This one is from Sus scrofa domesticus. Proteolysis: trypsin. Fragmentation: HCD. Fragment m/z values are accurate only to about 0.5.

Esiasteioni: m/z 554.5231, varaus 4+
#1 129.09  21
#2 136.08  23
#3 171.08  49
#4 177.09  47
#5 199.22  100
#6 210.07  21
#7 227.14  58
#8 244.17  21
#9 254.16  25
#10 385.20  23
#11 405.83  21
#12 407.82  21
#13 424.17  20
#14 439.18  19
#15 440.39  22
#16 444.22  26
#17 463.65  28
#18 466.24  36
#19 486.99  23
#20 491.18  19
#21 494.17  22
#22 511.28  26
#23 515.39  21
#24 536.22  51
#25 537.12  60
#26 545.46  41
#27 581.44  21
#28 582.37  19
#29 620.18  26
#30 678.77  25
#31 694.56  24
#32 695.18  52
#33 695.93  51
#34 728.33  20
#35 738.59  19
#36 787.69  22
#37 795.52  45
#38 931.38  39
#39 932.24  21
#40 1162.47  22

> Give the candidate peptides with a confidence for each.
IIGTLQNSPEFSEAFHC[+57.0215]HK
Match confidence: high

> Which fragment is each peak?
129.09 -> y1-H2O+ | 199.22 -> a2+ | 227.14 -> b2+ | 385.20 -> b4+ | 444.22 -> y3+ | 463.65 -> y11+++ | 581.44 -> y4+ or y9++ | 695.18 -> y11++ | 728.33 -> y5+ | 738.59 -> y12++ | 795.52 -> y13++ | 1162.47 -> y9+

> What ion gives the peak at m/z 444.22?
mz=444.22; ion=y3+; description=the last 3 residues (CHK), charge 1+

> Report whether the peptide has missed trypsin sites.
The peptide contains none.

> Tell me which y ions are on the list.
y3, y5, y9, y11, y12 and y13.

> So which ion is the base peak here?
That's a2+ at m/z 199.22, in other words the first 2 residues (II), charge 1+, minus CO.